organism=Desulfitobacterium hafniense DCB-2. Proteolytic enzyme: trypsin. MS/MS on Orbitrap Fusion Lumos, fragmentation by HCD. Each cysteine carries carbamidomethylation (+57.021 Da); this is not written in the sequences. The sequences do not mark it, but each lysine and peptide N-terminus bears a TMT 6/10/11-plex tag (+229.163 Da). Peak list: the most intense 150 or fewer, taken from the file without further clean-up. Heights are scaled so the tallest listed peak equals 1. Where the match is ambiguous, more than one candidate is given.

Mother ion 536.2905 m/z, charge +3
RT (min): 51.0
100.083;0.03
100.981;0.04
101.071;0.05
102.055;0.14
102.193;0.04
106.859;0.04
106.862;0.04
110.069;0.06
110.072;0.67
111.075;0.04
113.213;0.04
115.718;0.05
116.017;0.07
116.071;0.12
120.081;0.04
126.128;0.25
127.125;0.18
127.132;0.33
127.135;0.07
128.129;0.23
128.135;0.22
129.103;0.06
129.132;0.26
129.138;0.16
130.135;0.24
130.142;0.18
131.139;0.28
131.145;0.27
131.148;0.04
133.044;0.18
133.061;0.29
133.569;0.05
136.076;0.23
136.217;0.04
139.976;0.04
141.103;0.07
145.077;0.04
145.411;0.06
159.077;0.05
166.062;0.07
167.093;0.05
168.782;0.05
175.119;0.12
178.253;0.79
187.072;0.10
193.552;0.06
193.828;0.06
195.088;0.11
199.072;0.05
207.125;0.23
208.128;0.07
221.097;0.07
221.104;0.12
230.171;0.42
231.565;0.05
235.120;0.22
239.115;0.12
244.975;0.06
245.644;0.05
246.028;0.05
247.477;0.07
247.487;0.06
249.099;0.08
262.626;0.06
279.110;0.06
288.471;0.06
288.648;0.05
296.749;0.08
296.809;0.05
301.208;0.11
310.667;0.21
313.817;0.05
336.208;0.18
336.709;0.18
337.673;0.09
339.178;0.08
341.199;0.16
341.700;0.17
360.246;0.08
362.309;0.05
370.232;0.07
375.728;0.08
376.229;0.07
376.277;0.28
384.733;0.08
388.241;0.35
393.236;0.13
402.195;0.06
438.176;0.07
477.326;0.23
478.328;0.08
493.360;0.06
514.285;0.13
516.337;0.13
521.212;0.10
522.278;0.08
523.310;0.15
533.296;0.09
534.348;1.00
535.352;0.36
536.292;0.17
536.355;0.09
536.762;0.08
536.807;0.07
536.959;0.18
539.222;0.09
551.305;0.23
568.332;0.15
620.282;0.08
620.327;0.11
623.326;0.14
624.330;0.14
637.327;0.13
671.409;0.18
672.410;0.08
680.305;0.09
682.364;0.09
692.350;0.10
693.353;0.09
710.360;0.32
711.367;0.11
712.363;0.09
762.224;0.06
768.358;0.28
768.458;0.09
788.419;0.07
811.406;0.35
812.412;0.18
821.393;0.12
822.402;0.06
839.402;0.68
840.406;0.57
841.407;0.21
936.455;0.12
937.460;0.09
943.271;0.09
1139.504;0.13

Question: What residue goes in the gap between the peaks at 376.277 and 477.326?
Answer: The spacing comes out at 101.049. That corresponds to threonine (T), residue mass 101.048.

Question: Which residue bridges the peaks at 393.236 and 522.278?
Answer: The gap equals 129.042 and corresponds to glutamate (E), which has a residue mass of 129.043.

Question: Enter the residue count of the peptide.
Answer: 10 residues long.

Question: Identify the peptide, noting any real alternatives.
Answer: YETSEPHGTK (prob. 99%)

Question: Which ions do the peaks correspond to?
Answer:
102.055,immonium E
110.072,immonium H
111.075,immonium H 13C
126.128,reporter
127.125,reporter
127.132,reporter
127.135,reporter
128.129,reporter
128.135,reporter
129.132,reporter
129.138,reporter
130.135,reporter
130.142,reporter
131.139,reporter
131.145,reporter
131.148,reporter
136.076,immonium Y
230.171,whole tag
336.208,y4++
375.728,y5-H2O++
376.229,y5-H2O++ 13C
376.277,y1
384.733,y5++
393.236,b1
477.326,y2
478.328,y2 13C
516.337,y3-H2O
522.278,b2
534.348,y3
535.352,y3 13C
536.292,precursor+++
536.355,y3 13C2
623.326,b3
671.409,y4
672.410,y4 13C
682.364,a4
692.350,b4-H2O
710.360,b4
711.367,b4 13C
768.458,y5
811.406,a5
812.412,a5 13C
821.393,b5-H2O
822.402,b5-H2O 13C
839.402,b5
840.406,b5 13C
841.407,b5 13C2
936.455,b6
937.460,b6 13C

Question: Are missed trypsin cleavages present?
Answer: It has none.

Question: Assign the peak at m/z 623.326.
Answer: The peak at m/z 623.326 is assigned to b3, which represents the first 3 residues (YET), charge 1+.

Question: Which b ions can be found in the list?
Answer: b1, b2, b3, b4, b5 and b6.

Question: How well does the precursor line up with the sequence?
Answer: Error in ppm: +5.7 (calculated m/z 536.2874).